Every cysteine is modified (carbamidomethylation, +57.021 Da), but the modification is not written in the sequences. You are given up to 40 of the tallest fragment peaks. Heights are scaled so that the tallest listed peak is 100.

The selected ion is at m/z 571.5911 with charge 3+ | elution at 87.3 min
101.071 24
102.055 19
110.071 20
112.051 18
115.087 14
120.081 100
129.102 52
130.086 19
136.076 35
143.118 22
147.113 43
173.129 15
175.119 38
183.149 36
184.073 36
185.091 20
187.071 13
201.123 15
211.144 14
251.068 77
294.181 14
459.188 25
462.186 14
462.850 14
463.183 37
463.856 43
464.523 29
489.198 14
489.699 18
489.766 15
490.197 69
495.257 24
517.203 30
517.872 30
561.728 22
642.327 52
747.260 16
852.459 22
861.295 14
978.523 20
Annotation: Q immonium 101.071, F immonium 120.081, y1-H2O 129.102, y1-NH3 130.086, y1 147.113, y2 294.181, y4 495.257, y5 642.327, y7 852.459, b8 861.295
Leading candidate: NPGSM[Oxidation]DQDPIFSNFK (prob. 90%)
PTMs: oxidation on M5; Error: +0.2 ppm; Matched intensity: 32%; Cleavages seen: 5 of 14; Observed mass: 1711.751 Da; Residues the ladder does not order: N1-D8, P9-I10, S12-N13

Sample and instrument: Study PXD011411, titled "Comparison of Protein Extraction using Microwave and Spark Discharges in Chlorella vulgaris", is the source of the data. The sample under study is from Chlorella vulgaris. Pellets bead-homogenised in TRIS/NaCl/TCEP buffer with CHAPS rinse; acetone precipitation, TCEP reduction, iodoacetamide alkylation, trypsin digestion, C18 stage-tip desalting; nano-LC reversed-phase C18 245 min gradient on Q Exactive, DDA Top10 HCD, label-free. Conditions of this sample: material: whole cells; treatment: spark discharge; extract: pellet; time: directly processed. The digest was prepared with trypsin. Instrument and fragmentation method: Q Exactive, HCD.